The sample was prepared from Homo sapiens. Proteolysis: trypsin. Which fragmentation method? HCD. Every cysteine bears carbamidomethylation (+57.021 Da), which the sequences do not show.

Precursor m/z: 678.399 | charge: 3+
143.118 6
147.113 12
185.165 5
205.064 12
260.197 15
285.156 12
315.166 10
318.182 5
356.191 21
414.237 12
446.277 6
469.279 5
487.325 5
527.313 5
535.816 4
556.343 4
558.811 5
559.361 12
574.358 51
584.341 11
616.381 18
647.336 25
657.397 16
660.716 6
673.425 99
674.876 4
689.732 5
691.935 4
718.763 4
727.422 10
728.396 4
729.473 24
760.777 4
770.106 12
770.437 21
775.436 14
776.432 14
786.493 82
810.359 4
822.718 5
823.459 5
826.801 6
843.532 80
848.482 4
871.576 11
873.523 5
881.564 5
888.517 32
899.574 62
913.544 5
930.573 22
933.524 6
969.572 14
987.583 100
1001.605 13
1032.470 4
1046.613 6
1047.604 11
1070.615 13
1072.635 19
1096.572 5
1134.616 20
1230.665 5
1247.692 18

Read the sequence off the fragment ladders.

Precursor m/z = 678.399, charge = 3+, neutral mass = 2032.175 Da.

The y ladder begins at 19.018 (water plus a proton) and is read from the C-terminus:
y1 147.113: +128.095 = K
y2 260.197: +113.084 = L/I
y4 487.325: +227.128 = a gap, perhaps A + R, or L/I + N, or Q + V
y5 574.358: +87.033 = S
y6 673.425: +99.067 = V
y8 843.532: +170.107 = a gap, perhaps A + V, or G + L/I
y9 930.573: +87.041 = S
y10 987.583: +57.010 = G
y11 1134.616: +147.033 = M(+15.99)
Final y -> MH+: 898.57 = a gap, not read here

Take a proton (1.007) as the start and read the b series from the N-terminus:
b? 446.277: +445.270 = a gap, not read here
b? 559.361: +113.084 = L/I
b? 616.381: +57.020 = G
b? 729.473: +113.092 = L/I
b? 786.493: +57.020 = G
b? 899.574: +113.081 = L/I
b? 1046.613: +147.039 = M(+15.99)
b? 1247.692: +201.079 = a gap, perhaps N + S

Between the cleavages of b 1247.692 and y 843.532, by the precursor mass: 57.03 = G
Between the cleavages of b 1247.692 and y 673.425, by the precursor mass: 113.07 = L/I

That gives [445.270 Da]LGLGLM[+15.9949]GSGLVS[227.128 Da]LK; these steps do not settle the rest. I and L are not distinguished.

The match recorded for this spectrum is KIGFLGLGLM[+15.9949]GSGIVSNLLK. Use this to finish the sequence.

445.270: KIGF, 445.269 by calculation
227.128: NL, 227.127 by calculation
The peptide's calculated mass is 2032.175 Da.

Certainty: firm, 99%
Ions assigned:
  147.113 y1
  205.064 int. M[+15.9949]G
  260.197 y2
  315.166 int. SNL
  318.182 int. IGF
  414.237 int. IVSN
  446.277 b4
  487.325 y4
  556.343 y5-H2O
  558.811 y11-H2O++
  559.361 b5
  574.358 y5
  616.381 b6
  673.425 y6
  729.473 b7
  786.493 b8
  843.532 y8
  871.576 a9
  881.564 b9-H2O
  899.574 b9
  913.544 y9-NH3
  930.573 y9
  969.572 y10-H2O
  987.583 y10
  1046.613 b10
  1134.616 y11
  1230.665 b13-NH3
  1247.692 b13